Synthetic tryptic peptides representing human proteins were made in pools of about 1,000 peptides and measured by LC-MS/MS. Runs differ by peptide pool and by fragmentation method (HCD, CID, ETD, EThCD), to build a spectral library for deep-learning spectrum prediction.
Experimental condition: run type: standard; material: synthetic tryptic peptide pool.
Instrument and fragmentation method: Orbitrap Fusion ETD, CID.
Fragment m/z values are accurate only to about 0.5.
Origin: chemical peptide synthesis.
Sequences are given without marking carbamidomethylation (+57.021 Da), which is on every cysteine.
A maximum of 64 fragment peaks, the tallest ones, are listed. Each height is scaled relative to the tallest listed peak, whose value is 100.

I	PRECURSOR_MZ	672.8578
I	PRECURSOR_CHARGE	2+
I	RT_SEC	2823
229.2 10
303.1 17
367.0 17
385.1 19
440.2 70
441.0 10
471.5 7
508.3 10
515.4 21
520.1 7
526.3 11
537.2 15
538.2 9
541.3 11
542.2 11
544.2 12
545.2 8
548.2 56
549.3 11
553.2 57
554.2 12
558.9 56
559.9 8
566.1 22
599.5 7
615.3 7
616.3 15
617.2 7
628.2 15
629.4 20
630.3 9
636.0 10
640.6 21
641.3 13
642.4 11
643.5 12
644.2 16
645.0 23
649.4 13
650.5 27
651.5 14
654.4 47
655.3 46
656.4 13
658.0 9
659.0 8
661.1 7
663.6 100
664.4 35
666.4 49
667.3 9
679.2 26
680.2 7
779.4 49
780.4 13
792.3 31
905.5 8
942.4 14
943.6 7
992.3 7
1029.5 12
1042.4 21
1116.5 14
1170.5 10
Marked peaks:
303.1	y2
440.2	y3
553.2	y4
666.4	y5
779.4	y6
942.4	y7
1029.5	y8
515.4	y8++
1116.5	y9
558.9	y9++
566.1	b4
679.2	b5
792.3	b6
905.5	b7
1042.4	b8
1170.5	b9
385.1	b3-H2O
548.2	b4-H2O
661.1	b5-H2O
663.6	prec-H2O++
441.0	y3 M+1
549.3	b4-H2O M+1
554.2	y4 M+1
667.3	y5 M+1
680.2	b5 M+1
780.4	y6 M+1
943.6	y7 M+1
First choice: (ac)-WSSYLLIHQR
Confidence: 90%
Modifications: acetylation on the N-terminus
Intensity explained: 57%
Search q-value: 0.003
Neutral mass: 1343.701 Da
Order taken from the database: none